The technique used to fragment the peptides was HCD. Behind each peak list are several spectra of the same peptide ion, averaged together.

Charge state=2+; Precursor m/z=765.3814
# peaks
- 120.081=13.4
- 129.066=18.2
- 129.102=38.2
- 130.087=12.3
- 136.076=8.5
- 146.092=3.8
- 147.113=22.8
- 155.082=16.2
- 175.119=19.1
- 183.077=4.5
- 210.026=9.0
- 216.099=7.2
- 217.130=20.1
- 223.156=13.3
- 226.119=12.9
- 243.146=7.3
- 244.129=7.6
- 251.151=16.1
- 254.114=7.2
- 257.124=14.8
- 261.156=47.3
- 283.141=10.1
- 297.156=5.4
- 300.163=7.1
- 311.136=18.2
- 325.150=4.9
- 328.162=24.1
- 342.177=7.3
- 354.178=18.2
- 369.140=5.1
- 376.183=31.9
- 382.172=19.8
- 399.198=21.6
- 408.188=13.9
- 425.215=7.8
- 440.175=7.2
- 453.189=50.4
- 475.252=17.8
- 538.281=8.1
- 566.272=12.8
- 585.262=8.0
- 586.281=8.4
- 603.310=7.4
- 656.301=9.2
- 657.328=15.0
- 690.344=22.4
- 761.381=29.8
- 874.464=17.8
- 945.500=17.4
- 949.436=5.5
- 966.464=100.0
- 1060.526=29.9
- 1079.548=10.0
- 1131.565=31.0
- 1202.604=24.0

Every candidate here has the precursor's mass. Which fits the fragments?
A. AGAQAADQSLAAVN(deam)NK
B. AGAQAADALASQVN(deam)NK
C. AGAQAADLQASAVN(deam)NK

Option: B; peptide: AGAQAADALASQVN(deam)NK. Matched fragment ions of the b and y series: 13 for A, 17 for B and 13 for C.

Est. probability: 98%
Peak labels: 129.066 [b2] | 129.102 [y1-H2O] | 130.087 [y1-NH3] | 147.113 [y1] | 216.099 [internal SQ] | 243.146 [y2-H2O] | 244.129 [y2-NH3] | 257.124 [internal GAQ] | 261.156 [y2] | 300.163 [a4] | 311.136 [b4-NH3] | 328.162 [b4] | 342.177 [internal AQAA] | 376.183 [y3] | 382.172 [b5-NH3] | 399.198 [b5] | 475.252 [y4] | 585.262 [b7] | 586.281 [y5-NH3] | 603.310 [y5] | 656.301 [b8] | 690.344 [y6] | 761.381 [y7] | 874.464 [y8] | 945.500 [y9] | 1060.526 [y10] | 1131.565 [y11] | 1202.604 [y12]